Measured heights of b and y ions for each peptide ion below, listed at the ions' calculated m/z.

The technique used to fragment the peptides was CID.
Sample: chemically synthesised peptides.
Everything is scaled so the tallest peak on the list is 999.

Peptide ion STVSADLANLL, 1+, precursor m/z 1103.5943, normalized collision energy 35
430.266 10 y4
543.350 30 y5
561.251 10 b6
658.377 10 y6
674.336 30 b7
729.414 20 y7
745.373 60 b8
816.446 30 y8
859.416 90 b9
915.515 30 y9
972.500 999 b10

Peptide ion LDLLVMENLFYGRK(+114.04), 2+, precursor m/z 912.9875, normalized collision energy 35
261.156 50 y1
342.202 260 b3
417.257 130 y2
455.286 150 b4
474.278 919 y3
506.272 10 y7²⁺
554.355 250 b5
570.793 20 y8²⁺
636.314 70 y9²⁺
637.342 999 y4
685.395 110 b6
685.848 110 y10²⁺
742.390 120 y11²⁺
782.913 30 b13²⁺
784.410 979 y5
798.932 240 y12²⁺
814.438 180 b7
856.445 629 y13²⁺
897.494 260 y6
928.481 130 b8
1011.537 519 y7
1041.565 300 b9
1140.580 500 y8
1188.633 200 b10
1271.620 989 y9
1351.697 180 b11
1370.688 380 y10
1408.718 20 b12
1483.773 30 y11
1564.819 280 b13

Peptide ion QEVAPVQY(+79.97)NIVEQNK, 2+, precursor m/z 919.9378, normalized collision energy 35
357.177 30 b3
389.214 20 y3
428.214 40 b4
518.257 150 y4
608.274 20 y9²⁺
617.325 80 y5
624.335 10 b6
657.808 10 y10²⁺
706.334 999 y11²⁺
730.409 40 y6
741.853 360 y12²⁺
752.394 20 b7
791.387 100 y13²⁺
844.452 80 y7
855.909 30 y14²⁺
995.423 20 b8
1087.482 110 y8
1215.541 110 y9
1222.550 30 b10
1314.609 20 y10
1321.619 50 b11
1411.662 509 y11
1450.661 10 b12
1482.699 130 y12
1581.767 20 y13

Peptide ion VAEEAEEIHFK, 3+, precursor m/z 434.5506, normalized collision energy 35
147.113 30 y1
171.113 220 b2
216.124 10 y3²⁺
272.666 30 y4²⁺
294.181 70 y2
300.155 30 b3
337.187 30 y5²⁺
401.708 40 y6²⁺
429.198 40 b4
500.235 20 b5
501.748 120 y8²⁺
504.735 20 b9²⁺
544.324 50 y4
566.269 999 y9²⁺
578.269 20 b10²⁺
601.788 749 y10²⁺
673.367 50 y5
758.320 10 b7
802.409 20 y6
873.446 30 y7

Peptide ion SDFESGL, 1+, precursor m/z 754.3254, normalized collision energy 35
276.155 60 y3
350.135 210 b3
405.198 130 y4
479.177 929 b4
552.266 280 y5
566.209 949 b5
623.231 999 b6
667.293 10 y6

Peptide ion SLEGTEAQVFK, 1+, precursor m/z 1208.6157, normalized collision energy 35
387.187 20 b4
393.250 80 y3
488.235 70 b5
521.308 210 y4
592.345 500 y5
617.278 90 b6
688.315 110 b7
721.388 150 y6
816.373 240 b8
822.436 80 y7
879.457 999 y8
915.442 430 b9
1008.500 320 y9
1062.510 130 b10
1121.584 30 y10

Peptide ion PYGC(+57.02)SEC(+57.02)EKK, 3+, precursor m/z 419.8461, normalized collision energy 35
138.108 57 y2²⁺
147.113 113 y1
261.123 207 b2
275.208 302 y2
318.145 113 b3
390.681 264 y6²⁺
404.250 999 y3
478.175 132 b4
499.208 923 y8²⁺
564.281 396 y4
565.208 452 b5
580.739 792 y9²⁺
693.324 57 y5
694.250 57 b6
983.323 19 b8